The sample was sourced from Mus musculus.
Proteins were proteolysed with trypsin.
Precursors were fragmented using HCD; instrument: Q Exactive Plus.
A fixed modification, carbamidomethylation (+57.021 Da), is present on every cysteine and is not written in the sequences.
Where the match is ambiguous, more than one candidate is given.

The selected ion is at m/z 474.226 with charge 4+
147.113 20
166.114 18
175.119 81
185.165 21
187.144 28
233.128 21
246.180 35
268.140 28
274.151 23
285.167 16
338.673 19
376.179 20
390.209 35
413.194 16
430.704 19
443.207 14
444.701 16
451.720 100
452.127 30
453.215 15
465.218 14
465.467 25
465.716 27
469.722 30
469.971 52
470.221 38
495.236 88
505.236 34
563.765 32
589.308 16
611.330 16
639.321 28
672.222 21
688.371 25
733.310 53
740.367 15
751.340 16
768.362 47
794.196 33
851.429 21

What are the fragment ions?
y7++ (451.720), y8++ (495.236), y1 (175.119), precursor-NH3++++ (469.971), b6 (768.362), precursor-NH3++++ 13C (470.221), y9++ (563.765), precursor-H2O++++ (469.722), b2-NH3 (268.140), b5 (639.321), y4++ (274.151), y9+++ (376.179), y5++ (338.673), y2++ (166.114), b6-NH3 (751.340), b2 (285.167), a5 (611.330), b7-NH3++ (444.701), b7++ (453.215), a6 (740.367), y7-NH3++ (443.207)

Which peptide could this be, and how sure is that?
QRPQEEHSPEESERR (confidence 0.99)